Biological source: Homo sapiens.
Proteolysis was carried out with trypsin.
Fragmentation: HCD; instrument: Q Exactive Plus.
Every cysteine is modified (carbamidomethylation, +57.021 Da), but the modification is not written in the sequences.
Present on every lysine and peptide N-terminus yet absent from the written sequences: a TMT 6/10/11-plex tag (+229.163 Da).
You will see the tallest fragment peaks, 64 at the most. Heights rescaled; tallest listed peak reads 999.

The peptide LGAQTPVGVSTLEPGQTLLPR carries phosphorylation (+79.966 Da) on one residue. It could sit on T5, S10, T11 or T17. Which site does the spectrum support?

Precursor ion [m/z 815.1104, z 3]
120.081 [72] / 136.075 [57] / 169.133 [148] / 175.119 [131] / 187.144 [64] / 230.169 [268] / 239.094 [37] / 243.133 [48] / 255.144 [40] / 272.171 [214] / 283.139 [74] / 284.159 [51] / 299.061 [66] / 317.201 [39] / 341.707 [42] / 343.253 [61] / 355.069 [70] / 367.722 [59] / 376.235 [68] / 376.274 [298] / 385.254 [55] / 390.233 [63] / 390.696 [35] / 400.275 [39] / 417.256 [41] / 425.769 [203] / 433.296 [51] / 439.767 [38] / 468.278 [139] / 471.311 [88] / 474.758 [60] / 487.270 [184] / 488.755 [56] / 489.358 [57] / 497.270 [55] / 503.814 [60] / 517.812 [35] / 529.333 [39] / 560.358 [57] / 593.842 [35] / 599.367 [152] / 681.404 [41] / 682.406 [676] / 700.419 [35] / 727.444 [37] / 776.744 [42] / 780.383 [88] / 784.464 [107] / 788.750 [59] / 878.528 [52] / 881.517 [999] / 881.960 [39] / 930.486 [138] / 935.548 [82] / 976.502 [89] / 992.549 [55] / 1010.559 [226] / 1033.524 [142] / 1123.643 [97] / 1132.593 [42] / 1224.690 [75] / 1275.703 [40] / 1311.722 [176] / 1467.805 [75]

The position is T5, as in LGAQT(ph)PVGVSTLEPGQTLLPR. Supporting ion data: b7 at 976.502, b8 at 1033.524 and y12 at 1311.722. Fit: T5, not S10. A fit to b7 at 976.502, b8 at 1033.524 and y12 at 1311.722 is obtained with T5 and not with T11. The assignment to T5 agrees with y8 at 881.517, y9 at 1010.559 and y12 at 1311.722, while the assignment to T17 does not.

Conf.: high, 99%
Peak identities: 175.119 (y1), 230.169 (whole tag), 243.133 (int LE), 255.144 (y2-NH3), 272.171 (y2), 283.139 (int PGQ), 343.253 (b1), 385.254 (y3), 400.275 (b2), 471.311 (b3), 497.270 (y9-NH3++), 599.367 (b4), 682.406 (b5-H3PO4), 727.444 (y6), 780.383 (b5), 784.464 (y7), 878.528 (b7-H3PO4), 881.517 (y8), 935.548 (b8-H3PO4), 976.502 (b7), 992.549 (y9-H2O), 1010.559 (y9), 1033.524 (b8), 1123.643 (y10), 1132.593 (b9), 1224.690 (y11), 1311.722 (y12), 1467.805 (y14)